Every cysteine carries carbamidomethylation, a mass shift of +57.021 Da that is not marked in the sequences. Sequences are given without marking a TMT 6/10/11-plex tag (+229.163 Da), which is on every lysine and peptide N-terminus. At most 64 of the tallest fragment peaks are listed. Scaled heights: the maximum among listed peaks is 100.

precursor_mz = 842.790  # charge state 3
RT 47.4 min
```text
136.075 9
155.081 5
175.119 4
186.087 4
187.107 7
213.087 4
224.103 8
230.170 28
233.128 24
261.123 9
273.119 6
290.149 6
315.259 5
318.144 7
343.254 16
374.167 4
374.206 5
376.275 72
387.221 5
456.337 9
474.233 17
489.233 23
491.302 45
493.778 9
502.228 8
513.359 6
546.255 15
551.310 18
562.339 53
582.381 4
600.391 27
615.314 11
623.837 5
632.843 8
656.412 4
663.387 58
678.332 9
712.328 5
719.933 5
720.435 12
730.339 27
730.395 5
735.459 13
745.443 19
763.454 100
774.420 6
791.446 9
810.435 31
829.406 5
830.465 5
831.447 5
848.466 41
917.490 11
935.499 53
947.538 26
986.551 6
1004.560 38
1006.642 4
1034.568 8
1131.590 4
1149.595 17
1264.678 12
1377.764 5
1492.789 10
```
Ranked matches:
  ILGSYPSGPYLDVSGQTADK - 0.99
Theoretical neutral mass: 2525.3419 Da
Intensity explained: 80%
Cleavages seen: 17 of 19
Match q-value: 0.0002
Fragment ions:
376.275 y1
491.302 y2
562.339 y3
663.387 y4
791.446 y5
848.466 y6
935.499 y7
1034.568 y8
1149.595 y9
343.254 b1
456.337 b2
513.359 b3
600.391 b4
763.454 b5
947.538 b7
1004.560 b8
1264.678 b10
1377.764 b11
1492.789 b12
774.420 y5-NH3
387.221 y5-H2O++
831.447 y6-NH3
917.490 y7-H2O
1131.590 y9-H2O
582.381 b4-H2O
745.443 b5-H2O
986.551 b8-H2O
315.259 a1
735.459 a5
155.081 int. GP
186.087 int. GQ
187.107 int. VS
233.128 int. YP-CO
261.123 int. YP
273.119 int. SGQ
318.144 int. GPY
374.167 int. SGQT
374.206 int. PYL
489.233 int. PYLD
502.228 int. PSGPY
615.314 int. PSGPYL
136.075 imm(Y)
230.170 whole tag

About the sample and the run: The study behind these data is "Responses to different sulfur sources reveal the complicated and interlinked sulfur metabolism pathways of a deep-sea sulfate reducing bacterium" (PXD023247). Taxon: Oceanidesulfovibrio marinus. Sample details: run type: fraction series; strain: CS1; material: cells. Peptides were generated by digestion with trypsin. Instrument: Q Exactive Plus, HCD.